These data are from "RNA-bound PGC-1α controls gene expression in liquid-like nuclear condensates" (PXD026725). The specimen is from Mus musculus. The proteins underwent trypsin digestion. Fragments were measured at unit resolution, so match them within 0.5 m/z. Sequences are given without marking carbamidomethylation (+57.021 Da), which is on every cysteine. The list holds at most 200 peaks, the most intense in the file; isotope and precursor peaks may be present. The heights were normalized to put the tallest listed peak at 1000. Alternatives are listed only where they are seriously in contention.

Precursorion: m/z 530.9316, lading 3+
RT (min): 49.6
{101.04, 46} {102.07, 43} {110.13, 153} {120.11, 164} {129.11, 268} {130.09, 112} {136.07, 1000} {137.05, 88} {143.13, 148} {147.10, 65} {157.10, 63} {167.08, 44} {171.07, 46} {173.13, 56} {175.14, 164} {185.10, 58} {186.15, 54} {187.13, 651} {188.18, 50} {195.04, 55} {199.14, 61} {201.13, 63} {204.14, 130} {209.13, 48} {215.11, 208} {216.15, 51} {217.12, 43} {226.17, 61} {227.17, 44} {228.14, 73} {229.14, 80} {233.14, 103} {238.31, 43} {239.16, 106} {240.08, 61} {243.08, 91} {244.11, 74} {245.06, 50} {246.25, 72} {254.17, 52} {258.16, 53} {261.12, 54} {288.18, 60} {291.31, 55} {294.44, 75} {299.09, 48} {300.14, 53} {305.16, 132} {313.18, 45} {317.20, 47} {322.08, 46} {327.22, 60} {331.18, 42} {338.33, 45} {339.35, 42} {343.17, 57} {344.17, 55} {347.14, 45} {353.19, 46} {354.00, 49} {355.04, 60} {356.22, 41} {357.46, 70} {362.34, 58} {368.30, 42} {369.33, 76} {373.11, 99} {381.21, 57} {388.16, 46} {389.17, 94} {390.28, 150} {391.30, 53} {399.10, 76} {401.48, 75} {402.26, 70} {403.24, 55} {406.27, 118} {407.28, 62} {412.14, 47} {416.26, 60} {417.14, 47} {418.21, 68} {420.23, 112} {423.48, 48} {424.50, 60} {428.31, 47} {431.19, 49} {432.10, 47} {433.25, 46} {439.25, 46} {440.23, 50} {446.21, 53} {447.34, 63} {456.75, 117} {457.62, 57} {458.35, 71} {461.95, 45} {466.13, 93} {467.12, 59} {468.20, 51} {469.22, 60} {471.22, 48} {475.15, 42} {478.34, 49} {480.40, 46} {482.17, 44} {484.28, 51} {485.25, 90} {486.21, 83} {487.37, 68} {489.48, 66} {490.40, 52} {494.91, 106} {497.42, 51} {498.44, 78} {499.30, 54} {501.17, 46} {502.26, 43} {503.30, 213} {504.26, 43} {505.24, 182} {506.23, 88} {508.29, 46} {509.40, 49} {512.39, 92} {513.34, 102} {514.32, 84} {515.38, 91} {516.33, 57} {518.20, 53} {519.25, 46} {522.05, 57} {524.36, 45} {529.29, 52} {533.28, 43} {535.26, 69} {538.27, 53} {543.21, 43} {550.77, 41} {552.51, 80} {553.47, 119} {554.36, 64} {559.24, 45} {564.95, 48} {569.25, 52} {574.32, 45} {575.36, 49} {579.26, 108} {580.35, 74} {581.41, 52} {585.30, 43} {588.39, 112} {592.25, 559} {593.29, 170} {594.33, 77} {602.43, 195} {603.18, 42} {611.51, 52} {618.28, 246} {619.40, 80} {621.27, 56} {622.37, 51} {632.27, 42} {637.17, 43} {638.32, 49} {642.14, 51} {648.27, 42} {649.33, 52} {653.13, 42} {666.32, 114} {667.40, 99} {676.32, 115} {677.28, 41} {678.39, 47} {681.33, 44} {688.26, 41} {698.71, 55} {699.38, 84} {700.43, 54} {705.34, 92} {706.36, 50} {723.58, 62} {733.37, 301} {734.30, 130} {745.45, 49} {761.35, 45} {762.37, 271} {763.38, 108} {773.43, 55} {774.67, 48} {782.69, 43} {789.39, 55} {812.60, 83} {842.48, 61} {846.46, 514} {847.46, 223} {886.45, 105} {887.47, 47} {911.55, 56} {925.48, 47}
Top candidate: NKFIYYGIGDDTGK (0.99)
Calculated mass: 1589.7726 Da
Precursor mass error: +0.2 ppm
Cleavages seen: 12 of 13
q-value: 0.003
Organism: Mus musculus
Measured neutral mass: 1589.773 Da
Stretches of unproven order: N1-K2
Identified fragments:
  120.11 F immonium
  129.11 y(1)-H2O+
  136.07 Y immonium
  147.10 y(1)+
  187.13 y(2)-NH3+
  204.14 y(2)+
  215.11 a(2)+
  243.08 b(2)+
  305.16 y(3)+
  390.28 b(3)+
  391.30 b(3)+ iso1
  420.23 y(4)+
  485.25 b(4)-H2O+
  503.30 b(4)+
  504.26 b(4)+ iso1
  535.26 y(5)+
  592.25 y(6)+
  593.29 y(6)+ iso1
  666.32 b(5)+
  705.34 y(7)+
  706.36 y(7)+ iso1
  762.37 y(8)+
  763.38 y(8)+ iso1
  886.45 b(7)+
  887.47 b(7)+ iso1